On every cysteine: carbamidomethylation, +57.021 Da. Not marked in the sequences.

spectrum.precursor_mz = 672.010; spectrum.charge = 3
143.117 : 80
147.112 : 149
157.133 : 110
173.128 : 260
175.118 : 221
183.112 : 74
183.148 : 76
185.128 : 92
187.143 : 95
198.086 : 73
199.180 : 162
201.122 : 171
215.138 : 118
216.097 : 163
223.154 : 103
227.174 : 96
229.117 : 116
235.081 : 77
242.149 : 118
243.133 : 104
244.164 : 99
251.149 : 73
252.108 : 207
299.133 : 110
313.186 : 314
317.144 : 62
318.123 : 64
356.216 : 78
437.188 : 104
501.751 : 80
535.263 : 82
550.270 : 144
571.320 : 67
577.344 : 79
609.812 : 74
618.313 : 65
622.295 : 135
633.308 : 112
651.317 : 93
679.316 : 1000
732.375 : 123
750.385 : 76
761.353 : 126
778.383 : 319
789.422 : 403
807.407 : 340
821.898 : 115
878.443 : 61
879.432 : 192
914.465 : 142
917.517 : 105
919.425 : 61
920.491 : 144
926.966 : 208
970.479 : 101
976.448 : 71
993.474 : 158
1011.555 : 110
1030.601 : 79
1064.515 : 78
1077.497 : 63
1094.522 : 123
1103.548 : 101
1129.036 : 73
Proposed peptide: NHNALTVGITNTVGSSICR 0.99
Elemental formula: C82H140N28O29S
Monoisotopic mass: 2013.0062 Da
Share of listed intensity explained: 65%
Cleavages seen: 14 of 18
Taxon: Sparus aurata
Explained peaks:
679.32	y6+
789.42	y15++
807.41	b8+
778.38	y7+
173.13	TV-CO internal
175.12	y1+
252.11	b2+
879.43	y8+
201.12	TV internal
216.10	TN internal
993.47	y9+
550.27	b5+
920.49	b9+
622.30	y5+
761.35	y7-NH3+
1094.52	y10+
732.38	b7-H2O+
215.14	LT internal
633.31	b6-H2O+
157.13	AL-CO internal
299.13	TNT-H2O internal
437.19	b4+
187.14	LT-CO internal
651.32	b6+
185.13	AL internal
535.26	y4+
235.08	b2-NH3+
750.39	b7+
183.11	TV-H2O internal
609.81	b12-H2O++
198.09	TN-H2O internal
976.45	y9-NH3+
318.12	y2-NH3+
1077.50	y10-NH3+
317.14	TNT internal

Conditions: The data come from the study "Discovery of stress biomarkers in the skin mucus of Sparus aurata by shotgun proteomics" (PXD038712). Sample origin: Sparus aurata. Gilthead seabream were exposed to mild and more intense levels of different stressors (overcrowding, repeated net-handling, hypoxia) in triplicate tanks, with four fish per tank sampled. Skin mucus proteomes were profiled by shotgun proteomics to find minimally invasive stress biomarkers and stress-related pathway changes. Conditions of this sample: material: skin mucus; treatment: hypoxia. The peptides result from digestion with trypsin. Acquired on Q Exactive.